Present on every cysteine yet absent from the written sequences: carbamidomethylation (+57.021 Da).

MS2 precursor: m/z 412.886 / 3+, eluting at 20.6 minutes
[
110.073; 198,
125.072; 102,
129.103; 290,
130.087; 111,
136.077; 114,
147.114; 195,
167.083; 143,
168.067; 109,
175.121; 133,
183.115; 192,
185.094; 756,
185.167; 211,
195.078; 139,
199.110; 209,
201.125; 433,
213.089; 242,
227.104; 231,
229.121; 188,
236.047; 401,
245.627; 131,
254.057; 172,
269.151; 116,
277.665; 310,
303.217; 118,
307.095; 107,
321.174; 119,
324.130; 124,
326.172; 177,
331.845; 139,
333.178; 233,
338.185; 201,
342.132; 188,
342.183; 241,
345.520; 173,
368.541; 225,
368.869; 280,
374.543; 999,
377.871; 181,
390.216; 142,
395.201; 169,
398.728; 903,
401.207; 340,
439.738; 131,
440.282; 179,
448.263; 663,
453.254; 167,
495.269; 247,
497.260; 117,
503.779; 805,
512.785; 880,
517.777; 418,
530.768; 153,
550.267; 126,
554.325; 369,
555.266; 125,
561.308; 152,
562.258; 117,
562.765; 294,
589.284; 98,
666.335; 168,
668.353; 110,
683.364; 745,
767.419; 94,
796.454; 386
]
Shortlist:
* DPEVIENHRK	firm, 99%
Monoisotopic mass: 1235.6258 Da; Bonds covered: 8 of 9; Source protein: Adenylate kinase 9 (AK9, Q5TCS8); Order not fixed by the main ion series: N7-H8
Interpreted peaks:
* 147.114 = y1
* 303.217 = y2
* 554.325 = y4
* 277.665 = y4++
* 683.364 = y5
* 342.183 = y5++
* 796.454 = y6
* 398.728 = y6++
* 448.263 = y7++
* 512.785 = y8++
* 561.308 = y9++
* 374.543 = y9+++
* 213.089 = b2
* 342.132 = b3
* 129.103 = y1-H2O
* 130.087 = y1-NH3
* 269.151 = y4-NH3++
* 666.335 = y5-NH3
* 333.178 = y5-H2O++
* 390.216 = y6-NH3++
* 503.779 = y8-H2O++
* 195.078 = b2-H2O
* 185.094 = a2
* 199.110 = PE-CO internal
* 201.125 = EV-CO internal
* 227.104 = PE internal
* 229.121 = EV internal
* 326.172 = PEV internal
* 110.073 = immonium H

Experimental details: Organism(s): Homo sapiens. Method used for fragmentation: HCD.